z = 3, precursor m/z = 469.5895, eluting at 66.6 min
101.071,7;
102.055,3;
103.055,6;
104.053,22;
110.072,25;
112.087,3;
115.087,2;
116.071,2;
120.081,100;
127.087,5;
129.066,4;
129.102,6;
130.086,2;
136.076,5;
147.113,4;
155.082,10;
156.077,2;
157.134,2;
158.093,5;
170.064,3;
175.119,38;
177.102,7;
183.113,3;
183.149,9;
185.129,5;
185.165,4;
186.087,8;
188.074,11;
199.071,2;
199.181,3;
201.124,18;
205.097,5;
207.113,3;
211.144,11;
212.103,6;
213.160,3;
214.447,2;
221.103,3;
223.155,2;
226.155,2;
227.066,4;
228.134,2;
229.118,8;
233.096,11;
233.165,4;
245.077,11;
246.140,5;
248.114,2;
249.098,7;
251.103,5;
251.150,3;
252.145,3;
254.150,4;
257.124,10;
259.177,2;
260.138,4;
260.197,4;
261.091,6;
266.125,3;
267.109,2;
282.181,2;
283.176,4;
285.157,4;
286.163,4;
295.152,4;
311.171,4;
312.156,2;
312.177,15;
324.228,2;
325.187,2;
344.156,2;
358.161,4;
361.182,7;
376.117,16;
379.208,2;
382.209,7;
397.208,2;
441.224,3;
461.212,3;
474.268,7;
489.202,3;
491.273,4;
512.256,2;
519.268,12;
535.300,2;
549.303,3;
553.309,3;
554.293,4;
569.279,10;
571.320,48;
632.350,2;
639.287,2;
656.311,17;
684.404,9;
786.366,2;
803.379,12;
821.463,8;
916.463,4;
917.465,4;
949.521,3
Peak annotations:
- 175.119: y1
- 361.182: y3
- 474.268: y4
- 571.320: y5
- 286.163: y5^2
- 684.404: y6
- 821.463: y7
- 949.521: y8
- 553.309: y10^2
- 205.097: b2
- 158.093: y1-NH3
- 344.156: y3-NH3
- 554.293: y5-NH3
- 916.463: b9-NH3
- 177.102: a2
- 127.087: internal GP-CO
- 155.082: internal GP
- 157.134: internal LA-CO
- 183.149: internal LP-CO
- 185.129: internal LA
- 211.144: internal LP
- 212.103: internal GPG
- 223.155: internal HL-CO
- 228.134: internal VQ
- 251.150: internal HL
- 254.150: internal PGV
- 266.125: internal QH
- 282.181: internal PLA
- 285.157: internal GVQ
- 311.171: internal GPGV
- 324.228: internal LPL
- 379.208: internal QHL
- 382.209: internal PGVQ
- 397.208: internal PLAD
- 519.268: internal PGVQH
- 632.350: internal PGVQHL
- 101.071: Imm-Q
- 110.072: Imm-H
- 112.087: Imm-R-NH3
- 120.081: Imm-F
- 917.465: b9-NH3 iso1
Top candidate: FGPGVQHLPLADR
Confidence: 99%
Other candidates: none found
PTMs: none | Molecular formula: C64H99N19O17 | Calculated monoisotopic mass: 1405.7466 Da | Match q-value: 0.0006 | Neutral mass: 1405.747 Da | Termini: one end was not made by the enzyme

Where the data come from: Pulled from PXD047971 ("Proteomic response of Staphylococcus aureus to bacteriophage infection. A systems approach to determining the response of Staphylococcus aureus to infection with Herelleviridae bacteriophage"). Origin (species): Staphylococcus aureus. Experimental condition: strain: SA191REV (sequence type 239); material: cells; medium: LB. Proteins were digested with trypsin. Measured on Q Exactive HF.